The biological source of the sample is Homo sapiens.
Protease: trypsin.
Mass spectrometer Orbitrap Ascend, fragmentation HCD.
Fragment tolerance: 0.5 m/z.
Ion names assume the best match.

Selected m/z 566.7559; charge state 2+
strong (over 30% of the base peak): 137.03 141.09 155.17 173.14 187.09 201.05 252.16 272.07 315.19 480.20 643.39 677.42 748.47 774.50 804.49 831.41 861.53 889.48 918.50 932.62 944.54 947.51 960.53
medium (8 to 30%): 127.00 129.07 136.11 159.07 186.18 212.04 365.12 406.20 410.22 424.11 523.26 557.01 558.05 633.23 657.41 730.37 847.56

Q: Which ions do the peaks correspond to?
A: 155.17 [y1 +K[Label:13C(6)15N(2)]] | 252.16 [y2 +P] | 365.12 [y3 +L] | 480.20 [y4 +D] | 643.39 [y5 +Y] | 774.50 [y6 +M] | 889.48 [y7 +D] | 960.53 [y8 +A] | 173.14 [b2 +GD] | 558.05 [precursor-H2O 2+] | 136.11 [imm(Y)]

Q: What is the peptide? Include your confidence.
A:
  GDADMYDLPK[Label:13C(6)15N(2)] (99%)

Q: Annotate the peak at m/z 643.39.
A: The m/z 643.39 peak is y5, meaning the last 5 residues (YDLPK), charge 1+.

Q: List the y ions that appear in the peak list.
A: y1, y2, y3, y4, y5, y6, y7 and y8.

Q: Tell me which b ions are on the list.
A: b2.